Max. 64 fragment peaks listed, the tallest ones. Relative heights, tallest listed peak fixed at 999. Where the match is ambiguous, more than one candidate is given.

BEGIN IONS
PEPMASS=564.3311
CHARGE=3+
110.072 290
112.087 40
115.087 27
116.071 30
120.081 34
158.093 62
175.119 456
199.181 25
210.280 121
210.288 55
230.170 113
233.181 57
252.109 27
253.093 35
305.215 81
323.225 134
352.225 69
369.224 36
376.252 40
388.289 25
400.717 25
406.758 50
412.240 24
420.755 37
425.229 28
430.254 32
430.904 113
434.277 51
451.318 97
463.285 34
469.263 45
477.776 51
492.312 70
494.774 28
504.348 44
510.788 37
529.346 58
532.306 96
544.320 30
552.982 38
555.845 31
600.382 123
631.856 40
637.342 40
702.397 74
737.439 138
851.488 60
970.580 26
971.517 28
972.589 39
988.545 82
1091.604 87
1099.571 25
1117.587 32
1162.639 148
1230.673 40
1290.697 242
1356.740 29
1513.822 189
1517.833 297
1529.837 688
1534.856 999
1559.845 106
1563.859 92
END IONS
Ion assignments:
175.119: y1 +R
529.346: y4 +QLL
600.382: y5 +A
737.439: y6 +H
369.224: y6²⁺
851.488: y7 +N
988.545: y8 +H
494.774: y8²⁺
1117.587: y9 +E
1230.673: y10 +L
352.225: b3²⁺ +(tmtpro)-RLE
420.755: b4²⁺ +H
477.776: b5²⁺ +N
1091.604: b6 +H
1162.639: b7 +A
1290.697: b8 +Q
702.397: b9²⁺ +L
158.093: y1-NH3
971.517: y8-NH3
1099.571: y9-H2O
412.240: b4-NH3²⁺
469.263: b5-NH3²⁺
637.342: b8-NH3²⁺
110.072: Imm-H
112.087: Imm-R-NH3
305.215: whole tag
Rank 1: (tmtpro)-RLEHNHAQLLR
Confidence: firm, 99%
Modifications: a TMTpro tag on the N-terminus | Precursor mass error: +0.2 ppm | Species: Python bivittatus | Neutral mass: 1689.971 Da | Stretches of unproven order: none

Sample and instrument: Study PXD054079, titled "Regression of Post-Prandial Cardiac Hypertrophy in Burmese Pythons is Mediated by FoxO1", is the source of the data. The analysed material came from Python bivittatus. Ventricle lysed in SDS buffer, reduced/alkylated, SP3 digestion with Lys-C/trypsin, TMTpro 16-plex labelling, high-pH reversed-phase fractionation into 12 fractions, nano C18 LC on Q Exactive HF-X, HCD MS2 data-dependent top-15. Sample details: material: heart ventricle tissue; mixed: pooled feeding timepoints (TMT multiplex). Protein digestion was performed with trypsin. Which instrument? Q Exactive HF-X. The peak lists were processed by MaxQuant, which moves fragments of known charge to their 1+ m/z.